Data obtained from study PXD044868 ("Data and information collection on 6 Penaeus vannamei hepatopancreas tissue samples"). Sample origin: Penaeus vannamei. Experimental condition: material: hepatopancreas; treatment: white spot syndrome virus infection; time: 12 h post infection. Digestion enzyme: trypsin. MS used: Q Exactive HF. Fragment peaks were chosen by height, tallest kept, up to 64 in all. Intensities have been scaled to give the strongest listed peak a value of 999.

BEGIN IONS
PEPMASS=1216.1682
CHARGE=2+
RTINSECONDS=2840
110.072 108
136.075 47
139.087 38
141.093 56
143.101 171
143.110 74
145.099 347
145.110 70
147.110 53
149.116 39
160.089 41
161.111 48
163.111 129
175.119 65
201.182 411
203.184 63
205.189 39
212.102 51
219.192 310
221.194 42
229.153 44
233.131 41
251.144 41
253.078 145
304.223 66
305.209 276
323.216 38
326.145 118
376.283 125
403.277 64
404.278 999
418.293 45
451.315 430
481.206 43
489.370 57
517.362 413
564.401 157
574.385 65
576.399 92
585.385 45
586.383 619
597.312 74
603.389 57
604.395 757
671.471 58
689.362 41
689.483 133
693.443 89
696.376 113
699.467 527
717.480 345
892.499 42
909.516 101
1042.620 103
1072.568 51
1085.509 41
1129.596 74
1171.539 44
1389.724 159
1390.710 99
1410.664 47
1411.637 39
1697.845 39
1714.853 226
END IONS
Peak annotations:
ion	m/z
y_1	451.315
y_2	564.401
y_3	693.443
y_5	909.516
y_6	1072.568
y_7	1129.596
y_9	1389.724
y_12	1714.853
b_1	404.278
b_2	517.362
b_3	604.395
b_4	717.480
b_7	1042.620
y_5-NH3	892.499
y_12-NH3	1697.845
b_3-H2O	586.383
b_4-H2O	699.467
a_1	376.283
a_2	489.370
a_3	576.399
a_4	689.483
PN internal	212.102
PNN internal	326.145
PYGY internal	481.206
Y immonium	136.075
Proposed peptides: {"[iTRAQ8plex]-VLSIPNNPYGYSEEIK[iTRAQ8plex]": 0.99}
Modified residues: an iTRAQ 8-plex tag on the N-terminus and an iTRAQ 8-plex tag on K16 | Precursor mass error: -1.5 ppm | Share of listed intensity explained: 62% | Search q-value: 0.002 | Source protein: Uncharacterized protein (C7M84_014059, A0A3R7PIQ1) | Residues: 693-708 | Organism: Penaeus vannamei | Precursor neutral mass: 2430.322 Da | Residues whose order the peaks leave open: P5-N7, P8-Y9, S12-E13